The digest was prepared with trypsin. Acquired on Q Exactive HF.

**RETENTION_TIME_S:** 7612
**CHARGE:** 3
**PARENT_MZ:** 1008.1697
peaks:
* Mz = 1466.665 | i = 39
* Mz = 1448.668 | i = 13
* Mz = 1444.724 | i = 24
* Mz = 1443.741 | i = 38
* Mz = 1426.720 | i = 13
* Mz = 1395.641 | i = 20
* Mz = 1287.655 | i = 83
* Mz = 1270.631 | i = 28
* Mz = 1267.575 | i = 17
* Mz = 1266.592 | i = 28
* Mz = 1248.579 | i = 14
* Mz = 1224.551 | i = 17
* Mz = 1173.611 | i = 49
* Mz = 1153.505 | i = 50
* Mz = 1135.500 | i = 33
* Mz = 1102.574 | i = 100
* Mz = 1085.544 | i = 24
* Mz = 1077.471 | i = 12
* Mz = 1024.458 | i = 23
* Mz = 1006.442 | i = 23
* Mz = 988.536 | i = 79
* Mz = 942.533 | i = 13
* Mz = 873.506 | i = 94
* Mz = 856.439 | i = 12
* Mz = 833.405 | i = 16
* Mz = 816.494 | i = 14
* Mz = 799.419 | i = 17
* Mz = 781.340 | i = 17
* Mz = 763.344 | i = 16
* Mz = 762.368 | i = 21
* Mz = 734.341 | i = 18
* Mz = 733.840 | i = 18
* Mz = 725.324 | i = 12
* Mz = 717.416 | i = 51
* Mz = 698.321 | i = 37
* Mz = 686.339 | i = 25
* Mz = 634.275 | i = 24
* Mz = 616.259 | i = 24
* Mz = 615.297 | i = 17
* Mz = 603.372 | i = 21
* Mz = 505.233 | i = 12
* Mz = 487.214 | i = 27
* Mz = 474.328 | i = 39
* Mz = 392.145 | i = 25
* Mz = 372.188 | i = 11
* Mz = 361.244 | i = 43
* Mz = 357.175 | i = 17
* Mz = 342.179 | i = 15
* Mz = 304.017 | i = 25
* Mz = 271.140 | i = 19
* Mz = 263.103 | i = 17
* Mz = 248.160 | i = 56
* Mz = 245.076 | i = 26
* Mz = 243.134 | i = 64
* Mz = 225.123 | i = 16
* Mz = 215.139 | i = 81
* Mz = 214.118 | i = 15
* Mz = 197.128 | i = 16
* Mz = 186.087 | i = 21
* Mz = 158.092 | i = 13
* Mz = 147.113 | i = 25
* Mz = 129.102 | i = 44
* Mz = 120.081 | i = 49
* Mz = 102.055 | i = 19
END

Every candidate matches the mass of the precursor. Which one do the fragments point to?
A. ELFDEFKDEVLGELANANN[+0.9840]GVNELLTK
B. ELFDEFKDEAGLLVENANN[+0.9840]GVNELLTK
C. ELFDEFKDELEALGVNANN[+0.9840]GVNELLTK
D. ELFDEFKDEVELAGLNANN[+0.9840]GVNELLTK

C
b and y ion matches: 18 for A, 19 for B, 23 for C and 18 for D.

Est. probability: 99%
Fragment annotation:
- y10, 1102.574
- y8, 873.506
- y12, 1287.655
- a2, 215.139
- y9, 988.536
- b2, 243.134
- y2, 248.160
- y6, 717.416
- b9, 1153.505
- immonium F, 120.081
- y11, 1173.611
- y1-H2O, 129.102
- y3, 361.244
- b12, 1466.665
- y4, 474.328
- y14, 1443.741
- b11++, 698.321
- b9-H2O, 1135.500
- y12-NH3, 1270.631
- b10, 1266.592
- b4-H2O, 487.214
- int DE, 245.076
- int FDE, 392.145
- y1, 147.113
- b5-H2O, 616.259
- b5, 634.275
- y10-NH3, 1085.544
- b8, 1024.458
- b8-H2O, 1006.442
- int NA, 186.087
- y5, 603.372
- b11, 1395.641
- a1, 102.055
- int GVN, 271.140
- b12++ iso1, 734.341
- b12++, 733.840
- int NEL, 357.175
- int FD, 263.103
- b6, 781.340
- b2-H2O, 225.123
- int GVNA, 342.179
- int VN, 214.118
- b10-H2O, 1248.579
- b12-H2O, 1448.668
- y14-NH3, 1426.720
- int NA-CO, 158.092
- b12-NH3++, 725.324
- b4, 505.233
- b3-H2O, 372.188